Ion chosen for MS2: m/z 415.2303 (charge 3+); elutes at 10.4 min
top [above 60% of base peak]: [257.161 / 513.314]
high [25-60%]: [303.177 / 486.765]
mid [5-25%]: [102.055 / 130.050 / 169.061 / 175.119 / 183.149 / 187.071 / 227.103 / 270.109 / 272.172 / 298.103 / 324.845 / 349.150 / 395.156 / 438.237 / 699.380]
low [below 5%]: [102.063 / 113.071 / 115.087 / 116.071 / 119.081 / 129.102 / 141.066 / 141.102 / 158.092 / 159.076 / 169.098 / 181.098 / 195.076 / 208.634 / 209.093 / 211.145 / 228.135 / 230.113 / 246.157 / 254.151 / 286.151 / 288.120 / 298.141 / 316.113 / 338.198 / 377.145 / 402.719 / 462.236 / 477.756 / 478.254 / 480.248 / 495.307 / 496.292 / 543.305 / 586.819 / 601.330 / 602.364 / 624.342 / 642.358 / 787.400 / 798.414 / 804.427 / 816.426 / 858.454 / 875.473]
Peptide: ASIPAETTAARR (near certain)
Modified residues: none; Molecular formula: C51H90N18O18; Matched intensity: 27%; Bonds covered: 7 of 11; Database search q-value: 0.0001; Protein match: Trigger factor (tig, B2UQZ3); Location: 17-28; Precursor neutral mass: 1242.669 Da; Residues the ladder does not order: T7-R11
Ions assigned:
- 102.055: immonium E
- 141.066: b2-H2O
- 158.092: y1-NH3
- 159.076: b2
- 175.119: y1
- 254.151: b3-H2O
- 298.141: int. PAE
- 324.845: y9+++
- 338.198: y6++
- 402.719: y7++
- 438.237: y8++
- 477.756: y9-H2O++
- 478.254: y9-NH3++
- 486.765: y9++
- 543.305: y10++
- 586.819: y11++
- 787.400: y7-NH3
- 804.427: y7
- 875.473: y8
Further peaks fit a co-eluting peptide: EGEPLGAR [z=2] - b2 187.071, y2 246.157, y3 303.177, b3 316.113, y5 513.314, y6 642.358, y7 699.380

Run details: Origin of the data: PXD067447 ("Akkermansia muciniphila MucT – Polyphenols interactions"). The specimen is from Akkermansia muciniphila ATCC BAA-835. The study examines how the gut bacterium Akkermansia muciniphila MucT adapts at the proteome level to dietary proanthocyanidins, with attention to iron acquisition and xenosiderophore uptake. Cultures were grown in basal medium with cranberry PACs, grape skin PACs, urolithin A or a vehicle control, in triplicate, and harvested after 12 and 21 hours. The peptides come from proteins digested with trypsin. Setup: Orbitrap Exploris 480, HCD.